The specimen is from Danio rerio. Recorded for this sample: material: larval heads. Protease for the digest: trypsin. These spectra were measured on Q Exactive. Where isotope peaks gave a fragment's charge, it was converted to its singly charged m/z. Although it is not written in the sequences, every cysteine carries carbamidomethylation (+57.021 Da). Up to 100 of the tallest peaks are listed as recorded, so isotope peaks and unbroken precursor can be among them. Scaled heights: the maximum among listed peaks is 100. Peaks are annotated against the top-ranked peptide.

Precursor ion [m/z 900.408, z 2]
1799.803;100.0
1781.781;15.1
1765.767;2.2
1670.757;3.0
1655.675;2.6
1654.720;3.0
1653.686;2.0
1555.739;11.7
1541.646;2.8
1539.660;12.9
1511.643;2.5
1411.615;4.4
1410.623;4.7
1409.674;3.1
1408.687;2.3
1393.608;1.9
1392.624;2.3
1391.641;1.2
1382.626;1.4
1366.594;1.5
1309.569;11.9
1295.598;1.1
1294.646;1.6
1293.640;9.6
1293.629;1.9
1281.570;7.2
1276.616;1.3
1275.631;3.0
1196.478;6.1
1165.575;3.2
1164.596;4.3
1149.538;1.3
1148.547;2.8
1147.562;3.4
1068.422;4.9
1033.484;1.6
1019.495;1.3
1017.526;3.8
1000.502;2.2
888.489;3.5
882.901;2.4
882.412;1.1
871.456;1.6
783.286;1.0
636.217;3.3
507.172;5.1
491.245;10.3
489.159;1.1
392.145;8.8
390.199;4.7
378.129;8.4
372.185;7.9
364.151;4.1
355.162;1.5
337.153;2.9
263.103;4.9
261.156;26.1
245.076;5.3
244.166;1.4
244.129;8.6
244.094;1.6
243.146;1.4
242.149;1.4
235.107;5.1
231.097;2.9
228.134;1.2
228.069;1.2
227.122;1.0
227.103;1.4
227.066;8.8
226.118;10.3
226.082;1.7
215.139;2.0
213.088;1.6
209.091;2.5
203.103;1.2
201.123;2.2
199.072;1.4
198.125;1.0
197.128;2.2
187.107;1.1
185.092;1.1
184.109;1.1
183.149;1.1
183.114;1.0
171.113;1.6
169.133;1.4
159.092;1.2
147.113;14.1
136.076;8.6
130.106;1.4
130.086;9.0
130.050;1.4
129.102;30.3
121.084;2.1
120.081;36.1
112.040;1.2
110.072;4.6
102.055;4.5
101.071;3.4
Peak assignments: 147.113 y1, 261.156 y2, 390.199 y3, 491.245 y4, 888.489 y7, 1017.526 y8, 1164.596 y9, 1293.640 y10, 1408.687 y11, 1555.739 y12, 1670.757 y13, 130.050 b1, 245.076 b2, 392.145 b3, 507.172 b4, 636.217 b5, 783.286 b6, 1068.422 b8, 1196.478 b9, 1309.569 b10, 1410.623 b11, 1539.660 b12, 1653.686 b13, 129.102 y1-H2O, 130.086 y1-NH3, 243.146 y2-H2O, 244.129 y2-NH3, 372.185 y3-H2O, 871.456 y7-NH3, 1000.502 y8-NH3, 1147.562 y9-NH3, 1275.631 y10-H2O, 1276.616 y10-NH3, 1391.641 y11-NH3, 227.066 b2-H2O, 489.159 b4-H2O, 1392.624 b11-H2O, 1393.608 b11-NH3, 102.055 a1, 364.151 a3, 1281.570 a10, 1382.626 a11, 1799.803 parent, 197.128 int. LT-H2O, 203.103 int. TE-CO, 213.088 int. TE-H2O, 215.139 int. LT, 226.082 int. EN-H2O, 231.097 int. TE, 235.107 int. DF-CO, 242.149 int. QL, 244.094 int. EN, 263.103 int. DF, 378.129 int. DFD, 101.071 Imm-Q, 120.081 Imm-F, 121.084 Imm-F isotope, 130.106 y1-H2O isotope, 228.069 b2-H2O isotope, 1294.646 y10 isotope, 1411.615 b11 isotope
Assignment: [Acetyl]-SDFDEFERQLTENK - confident
PTMs: acetylation on the N-terminus
Calculated monoisotopic mass: 1798.8010 Da
Explained intensity: 82%
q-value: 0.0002
Organism: Danio rerio
Neutral mass: 1798.801 Da